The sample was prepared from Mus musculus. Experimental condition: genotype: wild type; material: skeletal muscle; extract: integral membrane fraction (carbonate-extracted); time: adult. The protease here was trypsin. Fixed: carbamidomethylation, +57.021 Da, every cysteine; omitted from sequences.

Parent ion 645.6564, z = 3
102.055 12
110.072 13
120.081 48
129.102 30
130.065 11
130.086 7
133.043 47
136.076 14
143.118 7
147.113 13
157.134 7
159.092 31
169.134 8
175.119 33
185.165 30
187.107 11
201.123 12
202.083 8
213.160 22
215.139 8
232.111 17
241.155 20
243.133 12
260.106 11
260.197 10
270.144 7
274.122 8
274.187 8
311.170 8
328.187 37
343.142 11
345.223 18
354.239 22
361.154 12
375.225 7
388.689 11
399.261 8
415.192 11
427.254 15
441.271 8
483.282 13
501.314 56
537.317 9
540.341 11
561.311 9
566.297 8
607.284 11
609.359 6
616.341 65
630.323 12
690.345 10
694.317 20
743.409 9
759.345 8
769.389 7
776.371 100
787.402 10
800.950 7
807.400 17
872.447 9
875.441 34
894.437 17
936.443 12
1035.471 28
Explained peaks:
- 175.12: y_1
- 274.19: y_2
- 345.22: y_3
- 501.31: y_5
- 616.34: y_6
- 776.37: y_7
- 388.69: y_7++
- 875.44: y_8
- 1035.47: y_9
- 213.16: b_2
- 328.19: b_3
- 427.25: b_4
- 540.34: b_5
- 787.40: b_7
- 759.35: y_7-NH3
- 769.39: b_7-H2O
- 185.17: a_2
- 399.26: a_4
- 201.12: internal SL
- 232.11: internal CV-CO
- 260.11: internal CV
- 274.12: internal LC
- 343.14: internal LCS-H2O
- 361.15: internal LCS
- 441.27: internal LDVL
- 133.04: imm. C(cam)
Best hit: VLDVLCSLCVCN(deam)GVAVR 99%
Modifications: deamidation on N12; Theoretical neutral mass: 1933.9424 Da; Error: +2.6 ppm; Bond coverage: 13 of 16; Source protein: Ryanodine receptor 1 (Ryr1, E9PZQ0); Residues: 600-616; Organism: Mus musculus; Observed mass: 1933.947 Da